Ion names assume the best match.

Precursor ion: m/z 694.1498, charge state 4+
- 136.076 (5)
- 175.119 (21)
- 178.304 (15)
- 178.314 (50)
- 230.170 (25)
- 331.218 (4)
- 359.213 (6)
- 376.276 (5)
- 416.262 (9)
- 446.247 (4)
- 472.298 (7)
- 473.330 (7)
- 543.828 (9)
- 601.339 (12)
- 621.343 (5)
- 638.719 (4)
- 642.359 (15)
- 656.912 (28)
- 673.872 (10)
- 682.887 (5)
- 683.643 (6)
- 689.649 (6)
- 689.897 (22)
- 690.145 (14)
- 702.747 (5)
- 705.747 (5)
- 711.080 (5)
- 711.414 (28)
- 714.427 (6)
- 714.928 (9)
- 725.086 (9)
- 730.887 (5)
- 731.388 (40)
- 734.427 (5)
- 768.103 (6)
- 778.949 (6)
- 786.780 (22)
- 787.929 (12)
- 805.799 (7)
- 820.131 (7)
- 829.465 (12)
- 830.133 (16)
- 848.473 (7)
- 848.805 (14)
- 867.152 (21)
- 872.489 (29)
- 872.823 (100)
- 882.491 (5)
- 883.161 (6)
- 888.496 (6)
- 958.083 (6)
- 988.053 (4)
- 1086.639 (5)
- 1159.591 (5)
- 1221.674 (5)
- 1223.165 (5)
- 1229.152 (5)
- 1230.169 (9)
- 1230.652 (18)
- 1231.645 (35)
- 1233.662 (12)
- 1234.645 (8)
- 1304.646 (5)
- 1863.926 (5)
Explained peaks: 175.119: y1 +R | 416.262: y3 +QI | 642.359: y5 +PE | 1086.639: y7 +SK[TMT6plex] | 543.828: y7²⁺ | 656.912: y9²⁺ +LL | 714.427: y10²⁺ +D | 778.949: y11²⁺ +E | 638.719: y12³⁺ +K[TMT6plex] | 725.086: y14³⁺ +MQ | 768.103: y15³⁺ +E | 805.799: y16³⁺ +I | 359.213: b1 +[TMT6plex]-E | 472.298: b2 +I | 601.339: b3 +E | 673.872: b7²⁺ | 731.388: b8²⁺ +D | 787.929: b9²⁺ +L | 711.414: b12³⁺ +LSK[TMT6plex] | 786.780: b14³⁺ +PE | 829.465: b15³⁺ +Q | 867.152: b16³⁺ +I | 331.218: a1 | 689.649: precursor-H2O⁴⁺ | 689.897: precursor-NH3⁴⁺ | 230.170: tag ion | 690.145: precursor-NH3⁴⁺+i | 714.928: y10²⁺+i
Candidates:
* [TMT6plex]-EIEMQK[TMT6plex]EDLLSK[TMT6plex]PEQIR (0.99)
Elemental formula: C113[13C]12H212N27[15N]3O37S
Monoisotopic mass: 2772.5664 Da
Error: +1.3 ppm
Matched intensity: 46%
Bond coverage: 13 of 16
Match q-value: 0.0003
Neutral mass: 2772.570 Da
Residues the ladder does not order: M4-Q5, S11-K12, P13-E14

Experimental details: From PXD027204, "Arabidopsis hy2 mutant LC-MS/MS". Derived from Arabidopsis thaliana. Conditions of this sample: strain: Col-4; material: seedlings; genotype: wild type; medium: half-strength Murashige and Skoog, 1% sucrose, agar; fraction: 5. Proteins were cut into peptides with trypsin. MS instrument: Orbitrap Fusion Lumos | fragmentation: HCD.